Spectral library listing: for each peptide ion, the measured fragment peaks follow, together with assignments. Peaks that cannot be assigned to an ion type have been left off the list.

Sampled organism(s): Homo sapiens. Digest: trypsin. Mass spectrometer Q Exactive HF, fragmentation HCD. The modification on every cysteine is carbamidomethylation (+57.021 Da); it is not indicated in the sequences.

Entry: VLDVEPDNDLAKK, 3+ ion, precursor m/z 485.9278
102.056	13	imm. E
129.103	22	y1-H2O
130.086	10	y1-NH3
147.113	18	y1
185.165	88	a2
213.160	21	b2
275.208	4	y2
300.155	4	int DLA
327.130	3	int PDN
328.187	21	b3
346.245	10	y3
442.157	12	int PDND
450.742	27	y8++
459.327	7	y4
506.259	25	y9-H2O++
515.263	3	y9++
574.358	4	y5
622.305	3	y11++
626.280	10	int PDNDLA
688.400	14	y6
803.429	13	y7
882.470	3	y8-H2O
900.478	100	y8
1011.515	10	y9-H2O
1029.523	13	y9
Conf.: almost certain